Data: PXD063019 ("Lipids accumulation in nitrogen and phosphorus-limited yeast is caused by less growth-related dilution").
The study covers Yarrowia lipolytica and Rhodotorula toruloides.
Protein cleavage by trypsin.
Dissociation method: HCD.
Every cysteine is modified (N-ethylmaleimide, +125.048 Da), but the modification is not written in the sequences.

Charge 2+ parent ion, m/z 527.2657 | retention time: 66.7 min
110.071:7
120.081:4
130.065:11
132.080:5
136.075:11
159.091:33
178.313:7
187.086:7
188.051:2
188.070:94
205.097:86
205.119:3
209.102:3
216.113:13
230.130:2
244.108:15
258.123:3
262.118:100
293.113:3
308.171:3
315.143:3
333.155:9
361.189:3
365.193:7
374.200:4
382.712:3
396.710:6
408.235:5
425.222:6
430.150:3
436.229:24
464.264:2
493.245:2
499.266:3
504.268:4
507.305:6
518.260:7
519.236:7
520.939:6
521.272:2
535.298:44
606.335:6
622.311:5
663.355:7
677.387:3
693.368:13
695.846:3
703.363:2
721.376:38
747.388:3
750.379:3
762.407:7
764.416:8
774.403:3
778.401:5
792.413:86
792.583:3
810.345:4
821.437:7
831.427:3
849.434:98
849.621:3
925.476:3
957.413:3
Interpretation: AGVHAVWAGW
Confidence: secure
Mods: none | Calculated mass: 1052.5192 Da | Error: -2.2 ppm | Matched intensity: 71% | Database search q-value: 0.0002 | Measured neutral mass: 1052.517 Da | Peptide ends: one end was not made by the enzyme | Order taken from the database: A1-H4
Labelled peaks:
mz,ion
262.118,y2
849.434,b9
792.413,b8
205.097,y1
535.298,b6
721.376,b7
159.091,imm W
436.229,b5
244.108,y2-H2O
333.155,y3
764.416,a8
821.437,a9
365.193,b4
187.086,y1-H2O
519.236,y4
518.260,precursor-H2O^2
110.071,imm H
507.305,a6
396.710,b8^2
425.222,b9^2
408.235,a5
774.403,b8-H2O
258.123,WA internal
315.143,y3-H2O
308.171,VHA internal
361.189,b7^2
831.427,b9-H2O
209.102,HA internal
703.363,b7-H2O
230.130,WA-CO internal